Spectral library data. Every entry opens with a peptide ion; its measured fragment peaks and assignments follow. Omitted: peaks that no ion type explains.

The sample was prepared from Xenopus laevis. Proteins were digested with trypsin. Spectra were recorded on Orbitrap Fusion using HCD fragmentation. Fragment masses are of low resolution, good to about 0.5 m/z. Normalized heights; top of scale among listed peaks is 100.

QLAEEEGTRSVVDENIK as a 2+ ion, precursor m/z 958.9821
820.50 (100) <b15-H2O++>
503.18 (62) <y4>
214.16 (47) <a2>
147.03 (46) <y1>
242.16 (43) <b2>
829.45 (39) <b15++ or y15-H2O++>
618.24 (36) <y5>
129.06 (35) <y1-H2O>
485.30 (35) <y4-H2O>
260.22 (34) <y2>
1414.69 (31) <b13>
895.38 (28) <y16++>
1397.65 (28) <b13-NH3>
374.27 (27) <y3>
1658.73 (23) <y15-NH3>
1299.60 (22) <b12>
313.22 (20) <b3>
1217.53 (20) <y11>
504.16 (18) <y4 13C>
How sure: high, 99%